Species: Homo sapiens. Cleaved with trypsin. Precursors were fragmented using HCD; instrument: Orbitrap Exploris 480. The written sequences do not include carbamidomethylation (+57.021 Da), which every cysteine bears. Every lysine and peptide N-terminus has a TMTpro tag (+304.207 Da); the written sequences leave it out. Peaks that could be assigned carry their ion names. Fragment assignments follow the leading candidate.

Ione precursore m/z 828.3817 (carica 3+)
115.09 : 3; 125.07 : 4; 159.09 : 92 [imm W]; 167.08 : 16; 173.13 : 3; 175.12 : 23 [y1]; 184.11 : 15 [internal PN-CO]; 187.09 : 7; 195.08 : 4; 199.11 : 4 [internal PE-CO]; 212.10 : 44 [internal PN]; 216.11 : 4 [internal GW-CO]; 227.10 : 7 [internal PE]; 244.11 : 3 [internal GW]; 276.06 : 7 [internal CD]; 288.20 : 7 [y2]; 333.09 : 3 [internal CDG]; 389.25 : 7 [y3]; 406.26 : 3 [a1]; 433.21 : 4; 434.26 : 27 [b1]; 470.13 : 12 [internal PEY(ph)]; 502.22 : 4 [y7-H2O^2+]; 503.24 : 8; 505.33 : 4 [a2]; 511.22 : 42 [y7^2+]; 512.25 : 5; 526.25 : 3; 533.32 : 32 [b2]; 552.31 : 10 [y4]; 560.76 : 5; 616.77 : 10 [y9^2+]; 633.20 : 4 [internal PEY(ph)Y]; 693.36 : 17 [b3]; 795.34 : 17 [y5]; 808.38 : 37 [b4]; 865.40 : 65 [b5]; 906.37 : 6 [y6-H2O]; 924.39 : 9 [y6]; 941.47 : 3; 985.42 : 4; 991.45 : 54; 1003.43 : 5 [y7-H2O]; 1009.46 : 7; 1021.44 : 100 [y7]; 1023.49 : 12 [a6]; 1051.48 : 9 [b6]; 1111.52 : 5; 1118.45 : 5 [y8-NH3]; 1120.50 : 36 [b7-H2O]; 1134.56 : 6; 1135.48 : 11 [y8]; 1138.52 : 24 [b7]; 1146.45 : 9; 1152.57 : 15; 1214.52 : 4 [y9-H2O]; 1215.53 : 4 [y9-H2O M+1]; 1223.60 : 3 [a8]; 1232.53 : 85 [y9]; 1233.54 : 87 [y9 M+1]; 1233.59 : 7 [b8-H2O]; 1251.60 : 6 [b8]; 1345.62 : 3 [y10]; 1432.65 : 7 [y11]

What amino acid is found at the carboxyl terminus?
Arginine, symbol R.

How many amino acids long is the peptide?
Number of residues: 17.

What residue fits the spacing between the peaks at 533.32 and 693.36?
It works out to 160.04, which fits cysteine (C) with carbamidomethylation (residue mass 160.03).

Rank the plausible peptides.
EVCDGWSLPNPEY(ph)YTLR
ID confidence: 90%
Alternatives: EVCDGWSLPNPEYY(ph)TLR [5%]
The doubt is over which residue is modified.